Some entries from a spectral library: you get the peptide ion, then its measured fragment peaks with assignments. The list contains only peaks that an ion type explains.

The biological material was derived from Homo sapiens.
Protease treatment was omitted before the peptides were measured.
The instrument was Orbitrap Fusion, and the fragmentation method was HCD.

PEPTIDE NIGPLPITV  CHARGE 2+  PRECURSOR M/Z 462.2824
86.0963  567 [L/I immonium]
118.0862  502 [y1]
155.0815  162 [internal GP]
183.1493  350 [internal PL-CO]
200.1395  647 [a2]
201.1234  132 [y2-H2O]
211.1443  207 [internal PL]
219.1341  999 [y2]
228.1344  346 [b2]
268.1659  94 [internal IGP]
294.1815  85 [internal PIT-H2O]
312.1921  153 [internal PIT]
411.2609  84 [y4-H2O]
429.2713  361 [y4]
467.2978  94 [a5]
478.2663  169 [b5-NH3]
495.2931  329 [b5]
592.3465  101 [b6]
677.4340  70 [a7]
678.4224  85 [y7-H2O]
688.4028  253 [b7-NH3]
696.4294  185 [y7]
705.4296  502 [b7]
789.4525  194 [b8-NH3]
806.4771  158 [b8]
Estimated confidence: 0.98

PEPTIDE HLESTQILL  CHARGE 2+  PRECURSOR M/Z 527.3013
84.0442  62 [E-H2O immonium]
86.0963  999 [L/I immonium]
101.0708  49 [Q immonium]
110.0711  169 [H immonium]
132.1018  115 [y1]
223.1555  65 [a2]
243.1340  52 [internal LE]
245.1862  145 [y2]
251.1504  118 [b2]
362.1827  62 [b3-H2O]
380.1931  43 [b3]
405.2120  158 [b7++]
461.7539  268 [b8++]
518.7928  50 [p-NH3++]
550.2631  50 [b5-H2O]
678.3210  79 [b6-H2O]
696.3318  300 [b6]
781.4203  43 [a7]
809.4156  518 [b7]
922.5005  64 [b8]
Estimated confidence: 0.99

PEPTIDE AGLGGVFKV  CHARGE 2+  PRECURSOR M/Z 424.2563
84.0807  169 [K-NH3 immonium]
86.0963  999 [L/I immonium]
101.0709  57 [a2]
118.0862  83 [y1]
120.0808  171 [F immonium]
129.0658  96 [b2]
143.1179  140 [internal GL-CO]
171.1129  66 [internal GL]
214.1189  102 [internal GGV]
228.1346  32 [internal GLG]
229.1550  26 [y2-NH3]
242.1502  97 [b3]
246.1815  172 [y2]
276.1710  205 [internal FK]
299.1718  50 [b4]
360.2266  151 [y7++]
361.1876  40 [internal GGVF]
365.7161  73 [b8++]
393.2502  114 [y3]
415.2507  51 [p-H2O++]
427.2669  27 [a6]
455.2617  51 [b6]
492.3192  25 [y4]
549.3405  122 [y5]
574.3353  23 [a7]
584.3206  22 [b7-H2O]
602.3301  59 [b7]
606.3618  520 [y6]
719.4447  83 [y7]
730.4247  99 [b8]
776.4664  120 [y8]
Estimated confidence: 0.99

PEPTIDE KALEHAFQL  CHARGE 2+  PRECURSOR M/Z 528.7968
84.0446  214 [E-H2O immonium]
84.0810  999 [K-NH3 immonium]
86.0967  723 [L/I immonium]
101.0712  164 [Q immonium]
110.0716  376 [H immonium]
120.0811  343 [F immonium]
132.1023  140 [y1]
242.1512  209 [y2-H2O]
243.1350  168 [y2-NH3]
260.1619  85 [y2]
290.1674  111 [b5++]
399.2213  85 [b7++]
451.2318  107 [internal ALEH]
454.7377  83 [b8-NH3++]
463.2509  220 [b8++]
520.2858  134 [p-NH3++]
579.3283  143 [b5]
650.3653  205 [b6]
797.4319  277 [b7]
Estimated confidence: 0.95
Alternatives: HAIEKAFQL, 0.05